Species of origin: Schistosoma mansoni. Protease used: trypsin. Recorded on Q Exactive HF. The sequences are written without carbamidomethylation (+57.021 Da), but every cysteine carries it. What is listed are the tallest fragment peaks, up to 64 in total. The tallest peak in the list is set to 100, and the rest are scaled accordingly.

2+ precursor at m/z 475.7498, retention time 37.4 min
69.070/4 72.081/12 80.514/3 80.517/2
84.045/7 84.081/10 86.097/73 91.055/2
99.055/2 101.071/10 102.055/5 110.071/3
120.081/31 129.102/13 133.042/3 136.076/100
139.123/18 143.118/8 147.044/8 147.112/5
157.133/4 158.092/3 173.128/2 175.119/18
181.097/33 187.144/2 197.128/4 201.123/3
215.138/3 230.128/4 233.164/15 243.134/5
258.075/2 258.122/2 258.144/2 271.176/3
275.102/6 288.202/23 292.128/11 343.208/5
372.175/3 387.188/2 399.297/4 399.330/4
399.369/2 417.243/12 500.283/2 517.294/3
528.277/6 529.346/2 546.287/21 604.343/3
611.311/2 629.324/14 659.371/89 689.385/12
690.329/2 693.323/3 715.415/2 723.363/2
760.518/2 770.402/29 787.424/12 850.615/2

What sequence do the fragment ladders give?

In neutral form, the 2+ precursor at m/z 475.7498 has a mass of 949.485 Da.

Stepping through the y ions from the C-terminus, beginning from water plus a proton (19.018):
y1 175.119: +156.101 = R
y2 288.202: +113.083 = L/I
y3 417.243: +129.041 = E
y4 546.287: +129.044 = E
y5 659.371: +113.084 = L/I
y6 787.424: +128.053 = Q
MH+ minus the last y ion: 163.07 = Y

Match: YQIEEIR, calculated mass 949.487 Da. Caveat: nothing in these steps tells L from I.

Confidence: 0.99
Identified fragments: 175.119 y_1, 288.202 y_2, 417.243 y_3, 546.287 y_4, 659.371 y_5, 787.424 y_6, 292.128 b_2, 158.092 y_1-NH3, 271.176 y_2-NH3, 528.277 y_4-H2O, 770.402 y_6-NH3, 275.102 b_2-NH3, 215.138 int(IE-CO), 243.134 int(IE), 372.175 int(IEE), 84.045 immonium E-H2O, 86.097 immonium L/I, 101.071 immonium Q, 102.055 immonium E, 136.076 immonium Y